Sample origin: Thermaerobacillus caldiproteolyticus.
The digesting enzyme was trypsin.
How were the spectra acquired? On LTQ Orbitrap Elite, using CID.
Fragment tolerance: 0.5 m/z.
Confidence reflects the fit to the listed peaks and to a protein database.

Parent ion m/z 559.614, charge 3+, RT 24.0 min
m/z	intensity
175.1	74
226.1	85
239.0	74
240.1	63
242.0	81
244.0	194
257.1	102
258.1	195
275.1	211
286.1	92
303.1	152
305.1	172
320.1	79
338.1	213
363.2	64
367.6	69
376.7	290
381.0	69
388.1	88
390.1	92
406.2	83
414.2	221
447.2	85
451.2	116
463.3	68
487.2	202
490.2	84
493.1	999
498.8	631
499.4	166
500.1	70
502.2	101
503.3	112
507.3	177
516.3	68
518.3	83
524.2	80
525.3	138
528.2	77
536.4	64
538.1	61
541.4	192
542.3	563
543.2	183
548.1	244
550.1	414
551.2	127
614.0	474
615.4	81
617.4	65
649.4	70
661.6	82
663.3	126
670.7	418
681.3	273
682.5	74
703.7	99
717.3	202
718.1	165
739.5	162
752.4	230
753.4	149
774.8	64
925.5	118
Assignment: AEHITEPFPHHHPK
Reliability: firm
Modifications: none; Chemical formula: C77H109N23O20; Theoretical neutral mass: 1675.8219 Da; Intensity explained: 44%; Bonds covered: 8 of 13; Protein match: Amidohydrolase (HNR31_001580, A0A7W0C050); Position in protein: 353-366; Observed mass: 1675.820 Da; Order taken from the database: A1-E2, T5-E6, P9-H10, P13-K14
Marked peaks: y2 = 244.0, y4 = 518.3, y6 = 752.4, y6++ = 376.7, y8++ = 498.8, y10++ = 614.0, y11++ = 670.7, y12+++ = 493.1, b3 = 338.1, b4 = 451.2, b6 = 681.3, b7++ = 390.1, b8 = 925.5, b8++ = 463.3, b12++ = 717.3, y3-H2O = 363.2, b3-H2O = 320.1, b6-H2O = 663.3, b4++ or y2-H2O = 226.1